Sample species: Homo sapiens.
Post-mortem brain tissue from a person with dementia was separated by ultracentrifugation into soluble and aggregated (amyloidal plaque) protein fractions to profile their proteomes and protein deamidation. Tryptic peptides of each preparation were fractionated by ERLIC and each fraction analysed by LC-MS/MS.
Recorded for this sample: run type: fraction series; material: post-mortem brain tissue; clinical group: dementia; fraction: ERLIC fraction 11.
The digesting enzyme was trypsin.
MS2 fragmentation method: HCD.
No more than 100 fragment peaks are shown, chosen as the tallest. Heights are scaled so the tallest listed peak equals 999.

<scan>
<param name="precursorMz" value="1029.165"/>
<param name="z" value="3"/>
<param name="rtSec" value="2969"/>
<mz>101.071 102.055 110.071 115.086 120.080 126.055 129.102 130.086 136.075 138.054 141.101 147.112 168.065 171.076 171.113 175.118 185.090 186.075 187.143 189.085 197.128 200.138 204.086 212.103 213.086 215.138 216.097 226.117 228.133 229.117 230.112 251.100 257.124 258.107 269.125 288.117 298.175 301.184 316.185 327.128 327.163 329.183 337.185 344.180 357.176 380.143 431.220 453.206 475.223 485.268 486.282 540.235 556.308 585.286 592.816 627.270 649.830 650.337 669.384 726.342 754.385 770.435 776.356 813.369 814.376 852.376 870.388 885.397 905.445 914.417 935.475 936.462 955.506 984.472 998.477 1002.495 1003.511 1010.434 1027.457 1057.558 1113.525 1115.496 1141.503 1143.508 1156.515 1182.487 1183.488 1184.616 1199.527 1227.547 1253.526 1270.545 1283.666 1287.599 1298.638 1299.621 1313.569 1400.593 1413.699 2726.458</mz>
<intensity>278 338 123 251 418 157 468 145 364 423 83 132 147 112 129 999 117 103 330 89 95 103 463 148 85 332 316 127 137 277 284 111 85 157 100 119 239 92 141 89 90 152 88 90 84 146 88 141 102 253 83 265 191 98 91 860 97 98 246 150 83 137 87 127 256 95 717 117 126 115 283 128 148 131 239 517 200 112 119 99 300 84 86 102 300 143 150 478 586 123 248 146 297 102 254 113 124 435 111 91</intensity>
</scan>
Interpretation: KAEGVALTNATGAVESTSQAGDR[Deamidated]GSVSSYDR
Probability correct: 95%
Close rivals: none
Modified residues: citrullination on R23
Formula: C125H205N39O52
Calculated monoisotopic mass: 3084.4596 Da
Intensity explained: 46%
Bond coverage: 19 of 30
Source protein: Protein kinase C and casein kinase substrate in neurons protein 1 (PACSIN1, Q9BY11)
Protein positions: 322-352
Organism: Homo sapiens
Precursor neutral mass: 3084.473 Da
Interpreted peaks: 175.118 [y1+] | 453.206 [y3+] | 540.235 [y4+] | 627.270 [y5+] | 726.342 [y6+] | 813.369 [y7+] | 870.388 [y8+] | 1027.457 [y9+] | 1199.527 [y11+] | 1270.545 [y12+] | 200.138 [b2+] | 329.183 [b3+] | 485.268 [b5+] | 556.308 [b6+] | 669.384 [b7+] | 770.435 [b8+] | 955.506 [b10+] | 1184.616 [b13+] | 592.816 [b13++] | 1283.666 [b14+] | 852.376 [y8-H2O+] | 1010.434 [y9-NH3+] | 1182.487 [y11-NH3+] | 1253.526 [y12-NH3+] | 185.090 [b4-NH3++] | 935.475 [b20-NH3++] | 301.184 [a3+] | 212.103 [int. ATG-H2O] | 228.133 [int. GVA] | 230.112 [int. ATG] | 257.124 [int. QAG] | 258.107 [int. AEG] | 357.176 [int. AEGV] | 101.071 [immonium Q] | 102.055 [immonium E] | 136.075 [immonium Y] | 1183.488 [y11-NH3+ M+1]